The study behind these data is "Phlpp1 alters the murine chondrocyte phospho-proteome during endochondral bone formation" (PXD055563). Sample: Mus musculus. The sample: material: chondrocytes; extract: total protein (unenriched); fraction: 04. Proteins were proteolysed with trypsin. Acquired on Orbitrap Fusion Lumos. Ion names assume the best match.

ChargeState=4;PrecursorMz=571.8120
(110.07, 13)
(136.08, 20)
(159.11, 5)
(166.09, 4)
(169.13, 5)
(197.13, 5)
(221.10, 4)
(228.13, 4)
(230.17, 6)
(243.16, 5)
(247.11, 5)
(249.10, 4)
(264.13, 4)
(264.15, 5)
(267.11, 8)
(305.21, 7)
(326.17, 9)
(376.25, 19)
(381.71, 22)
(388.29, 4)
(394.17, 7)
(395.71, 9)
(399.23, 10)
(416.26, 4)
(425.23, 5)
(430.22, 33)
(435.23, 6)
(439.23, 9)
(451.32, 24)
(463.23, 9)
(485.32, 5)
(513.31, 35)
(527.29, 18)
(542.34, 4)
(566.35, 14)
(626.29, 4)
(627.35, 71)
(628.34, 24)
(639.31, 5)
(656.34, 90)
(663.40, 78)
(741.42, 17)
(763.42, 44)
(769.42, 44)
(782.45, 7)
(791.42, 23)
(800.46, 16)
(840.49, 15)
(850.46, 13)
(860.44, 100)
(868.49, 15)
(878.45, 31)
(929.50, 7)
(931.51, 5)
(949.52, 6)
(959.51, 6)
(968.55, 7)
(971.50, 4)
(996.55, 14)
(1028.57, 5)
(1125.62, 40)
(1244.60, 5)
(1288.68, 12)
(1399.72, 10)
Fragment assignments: 656.34 b5; 663.40 y3; 769.42 b6; 1125.62 y7; 628.34 a5; 451.32 y1; 136.08 imm(Y); 527.29 b4; 741.42 a6; 800.46 y4; 840.49 a7; 868.49 b7; 566.35 y2; 996.55 b8; 110.07 imm(H); 1288.68 y8; 399.23 b3; 1399.72 y9-NH3; 326.17 int. PVE; 463.23 int. PVEH; 267.11 int. EH; 782.45 y4-H2O; 929.50 y5; 305.21 cleaved tag; 968.55 a8; 264.15 b4^2; 1028.57 y6; 169.13 int. PV-CO; 197.13 int. PV; 639.31 b5-NH3; 228.13 int. VQ; 249.10 int. EH-H2O
Peptide call: RELQELVQYPVEHPDK[TMTpro] (confidence 99%)
Chemical formula: C96[13C]7H163N25[15N]2O31
Calculated mass: 2283.2184 Da
Matched intensity: 53%
Protein's organism: Mus musculus
Precursor neutral mass: 2283.219 Da